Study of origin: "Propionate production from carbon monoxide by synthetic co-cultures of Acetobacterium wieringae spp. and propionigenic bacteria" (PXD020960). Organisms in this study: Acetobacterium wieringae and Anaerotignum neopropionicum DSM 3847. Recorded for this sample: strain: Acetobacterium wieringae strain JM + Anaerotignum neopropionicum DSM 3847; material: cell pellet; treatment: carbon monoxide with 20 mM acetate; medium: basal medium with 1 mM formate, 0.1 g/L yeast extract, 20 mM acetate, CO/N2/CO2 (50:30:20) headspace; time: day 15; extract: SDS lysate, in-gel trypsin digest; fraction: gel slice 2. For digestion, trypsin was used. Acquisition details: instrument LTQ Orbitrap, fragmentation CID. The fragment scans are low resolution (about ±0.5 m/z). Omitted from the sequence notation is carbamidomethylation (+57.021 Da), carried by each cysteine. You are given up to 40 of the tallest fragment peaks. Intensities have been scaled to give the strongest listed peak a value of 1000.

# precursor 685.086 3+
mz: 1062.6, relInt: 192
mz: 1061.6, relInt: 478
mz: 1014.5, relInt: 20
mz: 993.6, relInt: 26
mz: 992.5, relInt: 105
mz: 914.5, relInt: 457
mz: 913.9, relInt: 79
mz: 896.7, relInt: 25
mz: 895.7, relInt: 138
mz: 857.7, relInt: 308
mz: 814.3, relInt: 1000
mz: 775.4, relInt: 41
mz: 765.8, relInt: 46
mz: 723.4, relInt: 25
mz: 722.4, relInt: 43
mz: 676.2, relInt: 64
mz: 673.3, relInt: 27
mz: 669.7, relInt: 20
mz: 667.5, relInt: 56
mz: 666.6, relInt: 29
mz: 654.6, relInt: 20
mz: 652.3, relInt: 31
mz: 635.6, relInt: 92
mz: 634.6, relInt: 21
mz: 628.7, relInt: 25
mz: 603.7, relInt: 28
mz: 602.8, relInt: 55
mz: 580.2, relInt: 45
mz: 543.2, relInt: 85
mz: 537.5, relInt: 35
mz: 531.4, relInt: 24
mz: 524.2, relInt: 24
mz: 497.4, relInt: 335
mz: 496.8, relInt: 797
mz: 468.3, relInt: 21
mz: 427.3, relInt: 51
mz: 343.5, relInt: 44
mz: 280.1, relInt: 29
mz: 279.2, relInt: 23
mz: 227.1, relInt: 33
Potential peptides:
#1 LILSPGAKPIAPPIPGLAEAK (99%)
Mods: none
Formula: C97H165N23O25
Monoisotopic mass: 2052.2347 Da
Explained intensity: 75%
Precursor neutral mass: 2052.236 Da
Peak identities: 227.1 -> b2; 427.3 -> b4; 496.8 -> y10++; 524.2 -> b5; 543.2 -> y17+++; 652.3 -> b7; 814.3 -> y17++; 857.7 -> y18++; 895.7 -> y9; 896.7 -> y9 13C; 914.5 -> y19++; 992.5 -> y10; 993.6 -> y10 13C; 1061.6 -> b11; 1062.6 -> b11 13C